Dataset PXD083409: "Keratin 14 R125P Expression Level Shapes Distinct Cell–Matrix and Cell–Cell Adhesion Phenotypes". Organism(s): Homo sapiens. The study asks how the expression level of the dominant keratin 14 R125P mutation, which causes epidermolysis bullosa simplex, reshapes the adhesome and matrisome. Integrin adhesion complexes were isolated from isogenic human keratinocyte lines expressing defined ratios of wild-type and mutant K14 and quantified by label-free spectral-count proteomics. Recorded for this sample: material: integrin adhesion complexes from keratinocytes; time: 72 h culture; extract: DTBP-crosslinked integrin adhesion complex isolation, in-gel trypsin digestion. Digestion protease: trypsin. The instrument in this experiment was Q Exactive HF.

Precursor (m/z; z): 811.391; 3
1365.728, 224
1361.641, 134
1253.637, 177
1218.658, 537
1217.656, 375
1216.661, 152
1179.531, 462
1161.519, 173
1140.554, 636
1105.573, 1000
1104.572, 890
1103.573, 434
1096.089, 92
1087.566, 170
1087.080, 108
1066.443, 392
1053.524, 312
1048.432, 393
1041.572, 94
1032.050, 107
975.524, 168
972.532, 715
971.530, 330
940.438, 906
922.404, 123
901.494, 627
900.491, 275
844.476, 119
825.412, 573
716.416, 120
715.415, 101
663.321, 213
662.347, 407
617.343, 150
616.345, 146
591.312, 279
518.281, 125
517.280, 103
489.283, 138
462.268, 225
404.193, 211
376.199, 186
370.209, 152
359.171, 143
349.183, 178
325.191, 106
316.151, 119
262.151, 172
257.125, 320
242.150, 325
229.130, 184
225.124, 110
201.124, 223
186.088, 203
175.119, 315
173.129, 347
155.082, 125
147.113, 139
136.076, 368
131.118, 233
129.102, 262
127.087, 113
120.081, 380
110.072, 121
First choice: GPP(+15.99)GPP(+15.99)GASGDGSLLSLDYAELSSR [60%]
Peak labels: 175.12 y1, 262.15 y2, 349.18 y3, 462.27 y4, 591.31 y5, 662.35 y6, 825.41 y7, 940.44 y8, 1053.52 y9, 1140.55 y10, 1253.64 y11, 155.08 b2, 1066.44 b13, 1179.53 b14, 404.19 b5-H2O, 1048.43 b13-H2O, 1161.52 b14-H2O, 1361.64 b16-H2O, 127.09 a2, 316.15 int(SLD), 136.08 imm(Y)